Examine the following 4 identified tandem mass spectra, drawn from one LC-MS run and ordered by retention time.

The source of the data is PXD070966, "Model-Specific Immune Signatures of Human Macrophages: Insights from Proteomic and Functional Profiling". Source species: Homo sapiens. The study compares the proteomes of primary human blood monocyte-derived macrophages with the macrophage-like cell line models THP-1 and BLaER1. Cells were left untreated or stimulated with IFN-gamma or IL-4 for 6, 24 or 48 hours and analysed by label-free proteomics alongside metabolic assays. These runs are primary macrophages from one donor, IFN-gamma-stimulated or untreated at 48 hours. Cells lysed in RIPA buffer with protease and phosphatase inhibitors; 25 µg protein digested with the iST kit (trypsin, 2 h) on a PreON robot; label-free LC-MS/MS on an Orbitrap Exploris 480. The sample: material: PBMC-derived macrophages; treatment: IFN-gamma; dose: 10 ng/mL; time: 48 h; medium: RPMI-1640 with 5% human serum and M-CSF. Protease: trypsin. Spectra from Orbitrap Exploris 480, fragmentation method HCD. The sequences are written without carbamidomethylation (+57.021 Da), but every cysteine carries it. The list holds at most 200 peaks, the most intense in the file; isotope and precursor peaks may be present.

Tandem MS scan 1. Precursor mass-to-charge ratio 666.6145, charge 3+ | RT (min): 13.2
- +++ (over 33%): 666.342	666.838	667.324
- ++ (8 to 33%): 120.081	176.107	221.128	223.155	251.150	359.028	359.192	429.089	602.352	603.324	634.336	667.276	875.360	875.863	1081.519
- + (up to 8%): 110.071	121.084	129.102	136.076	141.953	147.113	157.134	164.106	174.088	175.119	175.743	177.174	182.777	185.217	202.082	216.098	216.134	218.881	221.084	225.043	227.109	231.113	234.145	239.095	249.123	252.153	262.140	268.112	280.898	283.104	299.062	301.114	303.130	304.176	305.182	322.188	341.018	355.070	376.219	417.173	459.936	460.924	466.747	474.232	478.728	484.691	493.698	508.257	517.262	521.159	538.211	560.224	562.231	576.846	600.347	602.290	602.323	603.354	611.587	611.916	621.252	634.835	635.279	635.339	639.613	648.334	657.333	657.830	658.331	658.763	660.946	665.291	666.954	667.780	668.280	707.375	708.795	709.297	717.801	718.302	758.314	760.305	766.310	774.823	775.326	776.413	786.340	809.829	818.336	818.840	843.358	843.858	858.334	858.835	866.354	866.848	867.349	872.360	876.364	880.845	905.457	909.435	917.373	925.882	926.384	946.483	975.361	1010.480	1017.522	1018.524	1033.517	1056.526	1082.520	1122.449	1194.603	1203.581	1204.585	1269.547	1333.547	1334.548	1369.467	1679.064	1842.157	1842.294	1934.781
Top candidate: FTNSNTPNSYNHM[+15.9949]DPDK
Confidence: 0.99
Annotated peaks: 110.071 = imm(H), 120.081 = imm(F), 121.084 = imm(F)+i, 129.102 = y1-H2O, 136.076 = imm(Y), 147.113 = y1, 221.128 = a2, 231.113 = b2-H2O, 249.123 = b2, 262.140 = y2, 303.130 = TNS internal, 359.192 = y3, 417.173 = TNSN internal, 621.252 = y5, 658.763 = y11-NH3²⁺, 708.795 = y12-H2O²⁺, 709.297 = y12-H2O²⁺+i, 717.801 = y12²⁺, 718.302 = y12²⁺+i, 758.314 = y6, 766.310 = y13-NH3²⁺, 774.823 = y13²⁺, 775.326 = y13²⁺+i, 786.340 = y14-CH4SO²⁺, 809.829 = y14-NH3²⁺, 818.336 = y14²⁺, 818.840 = y14²⁺+i, 843.358 = y15-CH4SO²⁺, 843.858 = y15-CH4SO²⁺+i, 866.354 = y15-H2O²⁺, 866.848 = y15-NH3²⁺, 867.349 = y15-NH3²⁺+i, 872.360 = y7, 875.360 = y15²⁺, 875.863 = y15²⁺+i, 876.364 = y15²⁺+2i, 925.882 = y16²⁺, 1122.449 = y9, 1269.547 = y11-CH4SO, 1333.547 = y11, 1334.548 = y11+i

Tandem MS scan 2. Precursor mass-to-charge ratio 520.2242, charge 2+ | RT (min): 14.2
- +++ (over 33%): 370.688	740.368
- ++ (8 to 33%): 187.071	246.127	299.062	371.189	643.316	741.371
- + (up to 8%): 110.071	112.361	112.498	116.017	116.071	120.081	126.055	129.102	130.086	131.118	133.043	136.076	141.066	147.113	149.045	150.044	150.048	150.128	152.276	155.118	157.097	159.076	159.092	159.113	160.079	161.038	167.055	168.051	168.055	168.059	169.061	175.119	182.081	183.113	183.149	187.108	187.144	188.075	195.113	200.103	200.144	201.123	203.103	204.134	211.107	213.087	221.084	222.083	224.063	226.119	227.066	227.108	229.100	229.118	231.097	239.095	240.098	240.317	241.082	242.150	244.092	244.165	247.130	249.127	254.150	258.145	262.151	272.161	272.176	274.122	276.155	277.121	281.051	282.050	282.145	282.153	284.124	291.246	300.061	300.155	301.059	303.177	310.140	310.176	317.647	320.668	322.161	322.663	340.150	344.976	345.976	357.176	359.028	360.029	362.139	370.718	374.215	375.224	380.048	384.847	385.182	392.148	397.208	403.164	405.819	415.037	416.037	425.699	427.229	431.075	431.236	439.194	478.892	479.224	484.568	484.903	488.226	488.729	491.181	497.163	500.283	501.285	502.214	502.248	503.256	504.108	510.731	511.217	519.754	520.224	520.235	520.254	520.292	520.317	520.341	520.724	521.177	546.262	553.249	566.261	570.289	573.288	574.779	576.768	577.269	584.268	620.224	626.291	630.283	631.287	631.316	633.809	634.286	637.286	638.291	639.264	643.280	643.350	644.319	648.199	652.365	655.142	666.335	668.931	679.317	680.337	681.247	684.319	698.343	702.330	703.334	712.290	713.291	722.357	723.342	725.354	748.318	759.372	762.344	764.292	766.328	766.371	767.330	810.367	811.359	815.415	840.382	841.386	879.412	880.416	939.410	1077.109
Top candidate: CLEM[+15.9949]DVEK
Confidence: 0.90
Annotated peaks: 129.102 = y1-H2O, 130.086 = y1-NH3, 133.043 = a1, 147.113 = y1, 246.127 = a2, 247.130 = a2+i, 258.145 = y2-H2O, 274.122 = b2, 276.155 = y2, 310.140 = y5-H2O²⁺, 375.224 = y3, 403.164 = b3, 488.226 = prec-CH4SO²⁺, 488.729 = prec-CH4SO²⁺+i, 511.217 = prec-H2O²⁺, 520.224 = prec²⁺, 573.288 = y5-CH4SO, 637.286 = y5, 638.291 = y5+i, 702.330 = y6-CH4SO, 703.334 = y6-CH4SO+i, 748.318 = y6-H2O, 764.292 = b6, 766.328 = y6, 767.330 = y6+i, 815.415 = y7-CH4SO, 879.412 = y7, 880.416 = y7+i
Probable second peptide in the scan: EGIPPDQQR, 2+, precursor 520.26. Ions: 175.119 = y1, 187.071 = b2, 300.155 = b3, 303.177 = y2, 397.208 = b4, 431.236 = y3, 546.262 = y4, 643.316 = y5, 740.368 = y6

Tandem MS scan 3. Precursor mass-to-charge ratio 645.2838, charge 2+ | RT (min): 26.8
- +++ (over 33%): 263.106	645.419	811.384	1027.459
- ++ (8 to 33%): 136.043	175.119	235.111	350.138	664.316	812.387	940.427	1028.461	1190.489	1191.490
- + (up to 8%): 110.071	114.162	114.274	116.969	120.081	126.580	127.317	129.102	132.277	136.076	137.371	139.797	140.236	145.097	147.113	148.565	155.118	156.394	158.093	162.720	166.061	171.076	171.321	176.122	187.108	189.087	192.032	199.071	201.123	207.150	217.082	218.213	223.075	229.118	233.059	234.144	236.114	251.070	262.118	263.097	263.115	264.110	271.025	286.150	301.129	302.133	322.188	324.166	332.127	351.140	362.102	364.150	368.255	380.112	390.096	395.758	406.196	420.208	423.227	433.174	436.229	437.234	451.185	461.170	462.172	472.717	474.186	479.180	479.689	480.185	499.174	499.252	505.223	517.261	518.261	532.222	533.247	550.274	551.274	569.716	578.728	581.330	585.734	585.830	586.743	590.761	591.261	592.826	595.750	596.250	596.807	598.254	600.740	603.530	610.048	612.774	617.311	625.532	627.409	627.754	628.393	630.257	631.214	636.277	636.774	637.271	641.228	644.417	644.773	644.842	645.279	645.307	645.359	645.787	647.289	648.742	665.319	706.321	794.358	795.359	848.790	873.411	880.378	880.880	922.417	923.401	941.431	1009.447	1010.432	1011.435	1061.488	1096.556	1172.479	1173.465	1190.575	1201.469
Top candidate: FDSEYERMGR
Confidence: 0.85
Annotated peaks: 120.081 = imm(F), 136.076 = imm(Y), 158.093 = y1-NH3, 175.119 = y1, 176.122 = y1+i, 189.087 = SE-CO internal, 199.071 = SE-H2O internal, 217.082 = SE internal, 235.111 = a2, 236.114 = a2+i, 263.106 = b2, 264.110 = b2+i, 286.150 = ER internal, 332.127 = b3-H2O, 350.138 = b3, 351.140 = b3+i, 406.196 = y6²⁺, 461.170 = b4-H2O, 462.172 = b4-H2O+i, 479.180 = b4, 480.185 = b4+i, 505.223 = y8-H2O²⁺, 636.277 = prec-H2O²⁺, 636.774 = prec-H2O²⁺+i, 637.271 = prec-H2O²⁺+2i, 645.279 = prec²⁺, 794.358 = y6-NH3, 795.359 = y6-NH3+i, 811.384 = y6, 812.387 = y6+i, 922.417 = y7-H2O, 923.401 = y7-NH3, 940.427 = y7, 941.431 = y7+i, 1009.447 = y8-H2O, 1010.432 = y8-NH3, 1011.435 = y8-NH3+i, 1027.459 = y8, 1028.461 = y8+i

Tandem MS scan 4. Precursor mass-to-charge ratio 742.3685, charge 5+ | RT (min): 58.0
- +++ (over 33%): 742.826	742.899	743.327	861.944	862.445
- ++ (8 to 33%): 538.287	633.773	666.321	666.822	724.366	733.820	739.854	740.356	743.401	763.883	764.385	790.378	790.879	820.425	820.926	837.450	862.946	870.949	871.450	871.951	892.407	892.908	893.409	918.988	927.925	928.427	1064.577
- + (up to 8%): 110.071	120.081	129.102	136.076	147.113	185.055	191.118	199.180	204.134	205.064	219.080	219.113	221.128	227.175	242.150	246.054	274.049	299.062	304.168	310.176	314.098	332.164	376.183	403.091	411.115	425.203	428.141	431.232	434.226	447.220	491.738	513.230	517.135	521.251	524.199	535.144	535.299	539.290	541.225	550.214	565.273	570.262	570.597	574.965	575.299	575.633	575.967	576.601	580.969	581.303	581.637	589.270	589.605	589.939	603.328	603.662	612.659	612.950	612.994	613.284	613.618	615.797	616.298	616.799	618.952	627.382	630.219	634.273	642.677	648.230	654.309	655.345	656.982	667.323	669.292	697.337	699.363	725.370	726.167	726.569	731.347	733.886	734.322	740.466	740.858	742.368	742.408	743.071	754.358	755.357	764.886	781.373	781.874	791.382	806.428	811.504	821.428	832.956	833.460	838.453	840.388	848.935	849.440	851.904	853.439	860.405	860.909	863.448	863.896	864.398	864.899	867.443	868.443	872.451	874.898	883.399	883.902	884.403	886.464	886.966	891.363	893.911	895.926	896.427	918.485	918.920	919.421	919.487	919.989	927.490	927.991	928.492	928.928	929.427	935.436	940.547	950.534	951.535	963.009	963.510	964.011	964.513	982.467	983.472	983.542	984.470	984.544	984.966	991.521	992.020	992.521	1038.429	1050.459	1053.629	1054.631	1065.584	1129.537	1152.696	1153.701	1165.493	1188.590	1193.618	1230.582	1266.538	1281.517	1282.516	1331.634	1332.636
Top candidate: LGQHVPTLHPTSEELTIAGM[+15.9949]TFTTFDLGGHEQAR
Confidence: 0.99
Annotated peaks: 110.071 = imm(H), 120.081 = imm(F), 205.064 = GM[+15.9949] internal, 242.150 = IAG internal, 434.226 = y8²⁺, 491.738 = y9²⁺, 535.299 = b5, 565.273 = y10²⁺, 580.969 = b16³⁺, 581.303 = b16³⁺+i, 581.637 = b16³⁺+2i, 615.797 = y11²⁺, 616.298 = y11²⁺+i, 616.799 = y11²⁺+2i, 618.952 = y17³⁺, 666.321 = y12²⁺, 666.822 = y12²⁺+i, 667.323 = y12²⁺+2i, 697.337 = y6, 699.363 = b13²⁺, 731.347 = y13-NH3²⁺, 739.854 = y13²⁺, 740.356 = y13²⁺+i, 740.858 = y13²⁺+2i, 742.368 = prec⁵⁺, 754.358 = y7, 755.357 = y7+i, 763.883 = b14²⁺, 764.385 = b14²⁺+i, 764.886 = b14²⁺+2i, 781.373 = y14-H2O²⁺, 781.874 = y14-H2O²⁺+i, 790.378 = y14²⁺, 790.879 = y14²⁺+i, 791.382 = y14²⁺+2i, 820.425 = b15²⁺, 820.926 = b15²⁺+i, 821.428 = b15²⁺+2i, 860.405 = y16-CH4SO²⁺, 860.909 = y16-CH4SO²⁺+i, 861.944 = b16-H2O²⁺, 862.445 = b16-H2O²⁺+i, 862.946 = b16-H2O²⁺+2i, 863.448 = b16-H2O²⁺+3i, 863.896 = y15²⁺, 864.398 = y15²⁺+i, 864.899 = y15²⁺+2i, 867.443 = y8, 868.443 = y8+i, 870.949 = b16²⁺, 871.450 = b16²⁺+i, 871.951 = b16²⁺+2i, 872.451 = b16²⁺+3i, 883.399 = y16-H2O²⁺, 883.902 = y16-H2O²⁺+i, 884.403 = y16-H2O²⁺+2i, 892.407 = y16²⁺, 892.908 = y16²⁺+i, 893.409 = y16²⁺+2i, 893.911 = y16²⁺+3i, 895.926 = y17-CH4SO²⁺, 896.427 = y17-CH4SO²⁺+i, 918.485 = b17-H2O²⁺, 918.920 = y17-H2O²⁺, 918.988 = b17-H2O²⁺+i, 919.421 = y17-H2O²⁺+i, 919.487 = b17-H2O²⁺+2i, 919.989 = b17-H2O²⁺+3i, 927.490 = b17²⁺, 927.925 = y17²⁺, 927.991 = b17²⁺+i, 928.427 = y17²⁺+i, 928.492 = b17²⁺+2i, 928.928 = y17²⁺+2i, 929.427 = y17²⁺+3i, 963.009 = b18²⁺, 963.510 = b18²⁺+i, 964.011 = b18²⁺+2i, 964.513 = b18²⁺+3i, 982.467 = y9, 983.472 = y9+i, 983.542 = b9, 984.470 = y18²⁺, 984.544 = b9+i, 984.966 = y18²⁺+i, 991.521 = b19²⁺, 992.020 = b19²⁺+i, 992.521 = b19²⁺+2i, 1129.537 = y10, 1230.582 = y11, 1331.634 = y12, 1332.636 = y12+i